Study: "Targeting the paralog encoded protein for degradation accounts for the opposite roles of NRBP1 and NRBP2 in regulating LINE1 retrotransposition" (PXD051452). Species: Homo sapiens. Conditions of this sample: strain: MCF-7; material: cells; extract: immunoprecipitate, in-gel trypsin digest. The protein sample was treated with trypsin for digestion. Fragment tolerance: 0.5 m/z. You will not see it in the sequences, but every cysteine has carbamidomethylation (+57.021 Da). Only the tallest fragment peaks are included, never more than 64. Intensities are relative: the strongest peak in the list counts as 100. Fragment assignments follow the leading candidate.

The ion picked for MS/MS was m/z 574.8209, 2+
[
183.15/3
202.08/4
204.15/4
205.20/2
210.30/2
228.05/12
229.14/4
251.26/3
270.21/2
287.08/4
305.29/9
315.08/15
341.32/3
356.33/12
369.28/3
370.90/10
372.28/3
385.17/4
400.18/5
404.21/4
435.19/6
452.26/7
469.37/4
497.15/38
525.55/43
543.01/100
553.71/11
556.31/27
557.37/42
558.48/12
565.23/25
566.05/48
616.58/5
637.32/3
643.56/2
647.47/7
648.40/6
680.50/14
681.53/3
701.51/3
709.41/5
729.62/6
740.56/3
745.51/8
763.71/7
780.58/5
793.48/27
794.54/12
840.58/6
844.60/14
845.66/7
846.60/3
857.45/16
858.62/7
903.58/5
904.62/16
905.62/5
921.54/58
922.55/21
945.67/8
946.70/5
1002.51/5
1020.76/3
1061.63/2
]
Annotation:
y2+	204.15
b2-H2O+	210.30
y3+	305.29
b3+	356.33
y4+	404.21
b4+	469.37
y9++	525.55
prec-H2O++	566.05
b5+	616.58
y6+	680.50
y6+ M+1	681.53
b6+	745.51
y7+	793.48
y7+ M+1	794.54
b7+	844.60
b7+ M+1	845.66
y8-H2O+	903.58
y8-NH3+	904.62
y8-NH3+ M+1	905.62
y8+	921.54
y8+ M+1	922.55
b8+	945.67
b8+ M+1	946.70
b9+	1002.51
Match: VKQLM[Oxidation]EVTGK
Match probability: 0.99
Lower-ranked matches: none
Molecular formula: C49H89N13O16S
Precursor error: +0.1 ppm
Intensity explained: 44%
Backbone bonds with an ion: 9 of 9
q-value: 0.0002
Protein's organism: Homo sapiens